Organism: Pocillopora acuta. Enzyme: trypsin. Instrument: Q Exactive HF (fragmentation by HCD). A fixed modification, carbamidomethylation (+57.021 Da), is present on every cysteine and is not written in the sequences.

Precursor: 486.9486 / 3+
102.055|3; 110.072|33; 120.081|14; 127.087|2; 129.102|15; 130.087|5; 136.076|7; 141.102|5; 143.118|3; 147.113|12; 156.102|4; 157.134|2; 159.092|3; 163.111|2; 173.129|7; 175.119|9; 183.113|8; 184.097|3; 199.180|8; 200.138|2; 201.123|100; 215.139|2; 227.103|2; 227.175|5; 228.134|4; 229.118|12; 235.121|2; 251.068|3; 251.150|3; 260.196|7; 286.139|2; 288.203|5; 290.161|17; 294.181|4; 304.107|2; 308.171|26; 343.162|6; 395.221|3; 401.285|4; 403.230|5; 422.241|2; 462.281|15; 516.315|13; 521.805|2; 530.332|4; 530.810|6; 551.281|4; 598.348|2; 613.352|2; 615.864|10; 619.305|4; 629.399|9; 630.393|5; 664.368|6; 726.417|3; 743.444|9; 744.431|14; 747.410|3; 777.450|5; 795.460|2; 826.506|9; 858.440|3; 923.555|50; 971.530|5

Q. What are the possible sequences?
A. DLGLHPPVQELLK (prob. 99%)

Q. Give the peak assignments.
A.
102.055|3 immonium E; 110.072|33 immonium H; 120.081|14 ?; 127.087|2 ?; 129.102|15 y1-18; 130.087|5 y1-17; 136.076|7 ?; 141.102|5 ?; 143.118|3 ?; 147.113|12 y1; 156.102|4 ?; 157.134|2 ?; 159.092|3 ?; 163.111|2 ?; 173.129|7 ?; 175.119|9 ?; 183.113|8 ?; 184.097|3 ?; 199.180|8 int LL-28; 200.138|2 int VQ-28; 201.123|100 a2; 215.139|2 ?; 227.103|2 ?; 227.175|5 int LL; 228.134|4 int VQ; 229.118|12 b2; 235.121|2 int HP; 251.068|3 ?; 251.150|3 int LH; 260.196|7 y2; 286.139|2 b3; 288.203|5 ?; 290.161|17 ?; 294.181|4 int PPV; 304.107|2 ?; 308.171|26 int GLH; 343.162|6 ?; 395.221|3 ?; 401.285|4 ?; 403.230|5 ?; 422.241|2 int PPVQ; 462.281|15 y8^2; 516.315|13 ?; 521.805|2 y9-18^2; 530.332|4 ?; 530.810|6 y9^2; 551.281|4 int PPVQE; 598.348|2 ?; 613.352|2 y5-17; 615.864|10 y11^2; 619.305|4 ?; 629.399|9 ?; 630.393|5 ?; 664.368|6 int PPVQEL; 726.417|3 ?; 743.444|9 ?; 744.431|14 ?; 747.410|3 ?; 777.450|5 ?; 795.460|2 ?; 826.506|9 y7; 858.440|3 ?; 923.555|50 y8; 971.530|5 ?

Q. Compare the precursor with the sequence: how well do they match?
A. Against the calculated m/z of 486.9487, the error is -0.2 ppm.

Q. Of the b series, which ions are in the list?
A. b2 and b3.